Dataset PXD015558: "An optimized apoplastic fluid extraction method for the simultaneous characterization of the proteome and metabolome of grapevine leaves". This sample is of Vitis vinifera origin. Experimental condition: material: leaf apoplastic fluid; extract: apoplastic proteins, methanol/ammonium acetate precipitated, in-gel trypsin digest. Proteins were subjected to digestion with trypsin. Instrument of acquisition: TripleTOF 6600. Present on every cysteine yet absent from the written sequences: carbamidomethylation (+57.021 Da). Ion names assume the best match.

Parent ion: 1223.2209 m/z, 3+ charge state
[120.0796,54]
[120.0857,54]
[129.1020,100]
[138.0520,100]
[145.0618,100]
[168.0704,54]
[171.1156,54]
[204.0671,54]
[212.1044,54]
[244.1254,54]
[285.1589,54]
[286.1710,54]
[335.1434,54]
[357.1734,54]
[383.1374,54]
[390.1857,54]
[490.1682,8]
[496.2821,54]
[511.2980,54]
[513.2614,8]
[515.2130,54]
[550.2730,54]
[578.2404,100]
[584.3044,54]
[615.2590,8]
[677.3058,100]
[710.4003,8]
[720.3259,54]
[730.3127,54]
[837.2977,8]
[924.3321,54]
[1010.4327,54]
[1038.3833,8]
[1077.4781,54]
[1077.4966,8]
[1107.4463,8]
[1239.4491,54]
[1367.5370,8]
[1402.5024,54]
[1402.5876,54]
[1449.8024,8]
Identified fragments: b2 = 145.0618; y5 = 578.2404; y6 = 677.3058; Imm-F = 120.0796; int. TAA = 244.1254; int. AVN = 285.1589; y2 = 335.1434; y8 = 924.3321; y17++ = 1010.4327; y11 = 1239.4491; y12 = 1402.5876; y9 = 1038.3833; y10-H2O = 1107.4463
Proposed sequence: GSGSFTGTAAVNLWVAEKPNYDYNSNSCVGGECR (90%)
Formula: C155H231N45O55S2; Calculated mass: 3666.6104 Da; Intensity explained: 38%; Bonds covered: 9 of 33; Neutral mass: 3666.641 Da